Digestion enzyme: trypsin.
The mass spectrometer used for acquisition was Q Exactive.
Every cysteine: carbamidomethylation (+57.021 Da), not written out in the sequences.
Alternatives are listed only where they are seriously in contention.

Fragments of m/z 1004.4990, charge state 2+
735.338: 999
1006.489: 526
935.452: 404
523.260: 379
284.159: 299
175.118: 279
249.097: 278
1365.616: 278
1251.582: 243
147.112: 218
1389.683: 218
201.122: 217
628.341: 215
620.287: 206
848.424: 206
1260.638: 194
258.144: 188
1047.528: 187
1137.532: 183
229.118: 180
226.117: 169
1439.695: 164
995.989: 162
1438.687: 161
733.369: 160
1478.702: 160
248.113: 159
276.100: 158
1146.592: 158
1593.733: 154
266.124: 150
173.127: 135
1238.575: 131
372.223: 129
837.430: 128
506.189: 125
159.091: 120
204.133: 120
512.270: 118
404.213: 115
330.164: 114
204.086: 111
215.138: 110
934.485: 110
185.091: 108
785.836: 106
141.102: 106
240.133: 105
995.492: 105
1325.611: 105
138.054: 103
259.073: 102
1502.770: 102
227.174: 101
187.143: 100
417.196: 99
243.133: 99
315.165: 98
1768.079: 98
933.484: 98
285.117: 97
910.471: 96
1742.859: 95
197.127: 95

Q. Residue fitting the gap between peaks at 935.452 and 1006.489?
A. The spacing of 71.037 matches alanine (A), whose residue mass is 71.037.

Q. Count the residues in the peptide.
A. The peptide is 19 residues long.

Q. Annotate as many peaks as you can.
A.
  173.127 a2
  175.118 y1
  187.143 int. TL-CO
  197.127 int. TL-H2O
  201.122 b2
  215.138 int. TL
  229.118 int. LD
  284.159 b3-H2O
  330.164 int. TLD
  417.196 int. STLD
  512.270 b5-H2O
  523.260 y5
  735.338 y7
  848.424 y8
  935.452 y9
  995.492 precursor-H2O++
  995.989 precursor-H2O++ isotope
  1006.489 y10
  1137.532 y11
  1251.582 y12
  1365.616 y13
  1478.702 y14
  1593.733 y15

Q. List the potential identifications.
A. LSTLDLNNMASLPDGSFGR
Assignment confidence: high, 90%
Probably mixed in: M(ox)QTELENVNSLLSEAEGK (2+, m/z 1004.48): y1 147.112, y2 204.133, b2 276.100, y4 404.213, b4 506.189, y6 620.287, y7 733.369, y9 933.484, y10 1047.528, y11 1146.592, y12 1260.638, y13 1389.683, y14 1502.770